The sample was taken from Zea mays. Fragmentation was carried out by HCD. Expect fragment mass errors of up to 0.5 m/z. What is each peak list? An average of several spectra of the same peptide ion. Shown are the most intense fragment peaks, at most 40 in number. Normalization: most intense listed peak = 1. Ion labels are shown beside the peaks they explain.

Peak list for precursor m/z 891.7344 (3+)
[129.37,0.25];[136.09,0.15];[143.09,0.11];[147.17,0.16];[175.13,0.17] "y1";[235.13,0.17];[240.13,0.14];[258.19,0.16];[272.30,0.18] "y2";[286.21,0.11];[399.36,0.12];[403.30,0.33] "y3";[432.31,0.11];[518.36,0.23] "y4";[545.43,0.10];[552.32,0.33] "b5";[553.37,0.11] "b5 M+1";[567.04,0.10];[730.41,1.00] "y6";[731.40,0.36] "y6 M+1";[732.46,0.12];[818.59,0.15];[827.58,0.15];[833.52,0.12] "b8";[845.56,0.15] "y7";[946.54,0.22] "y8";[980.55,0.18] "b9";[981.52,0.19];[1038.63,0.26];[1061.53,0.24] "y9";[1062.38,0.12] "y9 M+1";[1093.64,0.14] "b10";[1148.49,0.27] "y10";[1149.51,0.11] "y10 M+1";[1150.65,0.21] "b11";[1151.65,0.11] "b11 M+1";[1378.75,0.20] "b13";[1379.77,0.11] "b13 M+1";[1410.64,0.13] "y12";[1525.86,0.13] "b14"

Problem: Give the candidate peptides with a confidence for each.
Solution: NTAHQPPSFLGLDFSDTDPDDMPR
Reliability: confident, 99%

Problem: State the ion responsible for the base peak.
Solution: The peak at m/z 730.41 is y6: the last 6 residues (PDDMPR), charge 1+.